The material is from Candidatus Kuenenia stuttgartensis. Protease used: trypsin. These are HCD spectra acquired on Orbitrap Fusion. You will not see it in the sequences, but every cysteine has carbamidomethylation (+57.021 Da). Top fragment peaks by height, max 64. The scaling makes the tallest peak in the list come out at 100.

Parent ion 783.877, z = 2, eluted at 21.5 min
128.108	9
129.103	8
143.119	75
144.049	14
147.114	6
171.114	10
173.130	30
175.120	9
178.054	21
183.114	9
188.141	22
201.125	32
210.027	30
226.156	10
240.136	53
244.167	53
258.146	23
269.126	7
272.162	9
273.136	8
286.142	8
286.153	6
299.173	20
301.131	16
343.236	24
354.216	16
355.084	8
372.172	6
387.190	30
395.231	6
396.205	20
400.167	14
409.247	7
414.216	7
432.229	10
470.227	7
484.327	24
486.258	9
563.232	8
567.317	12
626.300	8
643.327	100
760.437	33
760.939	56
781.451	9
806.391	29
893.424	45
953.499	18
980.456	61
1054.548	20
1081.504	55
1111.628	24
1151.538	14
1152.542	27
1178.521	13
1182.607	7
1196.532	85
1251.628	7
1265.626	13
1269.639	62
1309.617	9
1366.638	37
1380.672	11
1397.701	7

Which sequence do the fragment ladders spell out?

With m/z 783.877 and charge 2+, the precursor has a neutral mass of 1565.739 Da.

y series read C-terminus first; origin at water plus a proton (19.018):
y1 147.114: +128.096 = K
y2 244.167: +97.053 = P
y4 432.229: +188.062 = a gap that could be G + M, or S + T
y6 643.327: +211.098 = a gap that could be N + P
y7 806.391: +163.064 = Y
y8 893.424: +87.033 = S
y9 980.456: +87.032 = S
y10 1081.504: +101.048 = T
y11 1196.532: +115.028 = D
y12 1309.617: +113.085 = L/I
y13 1366.638: +57.021 = G
The whole peptide (MH+) lies 200.11 above the last y ion, matching a gap that could be L/I + S, or T + V

b-ion series, N-terminus onward, starting at 1.007 (a proton):
b2 201.125: +200.118 = a gap that could be L/I + S, or T + V
b3 258.146: +57.021 = G
b5 486.258: +228.112 = a gap that could be D + L/I, or E + V, or M + P

Sequence with mass gaps: {200.118}GLDTSSY{211.098}{188.062}PK. Any L could be I.

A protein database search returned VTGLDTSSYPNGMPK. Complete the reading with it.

200.118 Da is VT, whose residues add up to 200.116.
211.098 Da is PN, whose residues add up to 211.096.
188.062 Da is GM, whose residues add up to 188.062.
The whole peptide comes to 1565.740 Da, against 1565.739 measured.

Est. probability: 99%
Marked peaks: 129.10 is y1-H2O, 143.12 is internal GL-CO, 147.11 is y1, 171.11 is internal GL, 173.13 is a2, 183.11 is b2-H2O, 201.13 is b2, 226.16 is y2-H2O, 240.14 is b3-H2O, 244.17 is y2, 258.15 is b3, 269.13 is internal PNG, 272.16 is internal TGL, 286.14 is internal GLD, 387.19 is internal TGLD, 400.17 is internal PNGM, 432.23 is y4, 486.26 is b5, 626.30 is y6-NH3, 643.33 is y6, 806.39 is y7, 893.42 is y8, 980.46 is y9, 1081.50 is y10, 1178.52 is y11-H2O, 1196.53 is y11, 1309.62 is y12, 1366.64 is y13